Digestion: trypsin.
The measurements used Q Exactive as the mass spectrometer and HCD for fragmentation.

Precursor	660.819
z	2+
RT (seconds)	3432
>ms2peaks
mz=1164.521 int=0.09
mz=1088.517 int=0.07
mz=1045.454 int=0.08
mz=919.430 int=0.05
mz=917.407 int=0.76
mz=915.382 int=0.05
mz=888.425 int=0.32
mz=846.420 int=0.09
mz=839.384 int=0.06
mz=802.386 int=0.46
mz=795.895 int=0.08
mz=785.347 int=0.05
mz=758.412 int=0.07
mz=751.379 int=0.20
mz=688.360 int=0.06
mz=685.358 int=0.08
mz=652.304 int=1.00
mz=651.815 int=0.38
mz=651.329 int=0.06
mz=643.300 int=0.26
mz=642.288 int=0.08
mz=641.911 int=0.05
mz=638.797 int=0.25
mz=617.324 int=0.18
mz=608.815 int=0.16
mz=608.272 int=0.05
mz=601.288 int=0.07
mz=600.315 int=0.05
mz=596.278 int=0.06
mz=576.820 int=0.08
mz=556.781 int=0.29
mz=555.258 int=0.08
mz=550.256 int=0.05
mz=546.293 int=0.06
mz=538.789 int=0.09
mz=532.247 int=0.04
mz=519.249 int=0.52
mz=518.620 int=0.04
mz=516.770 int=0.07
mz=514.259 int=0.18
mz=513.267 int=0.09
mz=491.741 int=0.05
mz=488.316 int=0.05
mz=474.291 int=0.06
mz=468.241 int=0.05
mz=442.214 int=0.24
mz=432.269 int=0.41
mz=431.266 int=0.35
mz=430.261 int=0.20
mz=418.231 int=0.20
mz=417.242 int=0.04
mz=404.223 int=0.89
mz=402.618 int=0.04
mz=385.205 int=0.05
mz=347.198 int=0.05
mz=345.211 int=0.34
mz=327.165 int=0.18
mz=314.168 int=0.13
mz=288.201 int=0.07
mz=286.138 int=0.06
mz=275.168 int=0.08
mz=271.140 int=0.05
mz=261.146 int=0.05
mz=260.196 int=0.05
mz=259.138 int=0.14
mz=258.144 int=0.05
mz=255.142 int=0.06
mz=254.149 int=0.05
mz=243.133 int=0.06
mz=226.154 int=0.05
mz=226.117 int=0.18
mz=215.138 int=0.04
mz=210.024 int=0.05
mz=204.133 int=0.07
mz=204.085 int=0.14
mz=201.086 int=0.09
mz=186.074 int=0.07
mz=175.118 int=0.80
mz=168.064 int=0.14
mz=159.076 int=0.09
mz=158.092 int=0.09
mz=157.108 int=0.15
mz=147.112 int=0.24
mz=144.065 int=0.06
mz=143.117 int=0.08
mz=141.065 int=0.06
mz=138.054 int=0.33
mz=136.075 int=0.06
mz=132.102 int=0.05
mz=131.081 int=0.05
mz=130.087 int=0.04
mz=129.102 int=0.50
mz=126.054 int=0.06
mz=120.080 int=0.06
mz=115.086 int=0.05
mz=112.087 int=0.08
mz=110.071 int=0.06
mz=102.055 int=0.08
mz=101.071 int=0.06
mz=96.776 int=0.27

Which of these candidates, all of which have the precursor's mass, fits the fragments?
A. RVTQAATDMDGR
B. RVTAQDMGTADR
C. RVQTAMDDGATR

Answer: C (RVQTAMDDGATR).

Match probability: 0.99
Fragment matches: [(101.071, "Imm-Q"), (112.087, "Imm-R-NH3"), (157.108, "y1-H2O"), (158.092, "y1-NH3"), (175.118, "y1"), (259.138, "y2-NH3"), (347.198, "y3"), (404.223, "y4"), (519.249, "y5"), (651.815, "precursor-H2O++"), (652.304, "precursor-NH3++"), (785.347, "b7-NH3"), (802.386, "b7"), (917.407, "b8"), (1045.454, "b10"), (1164.521, "y11")]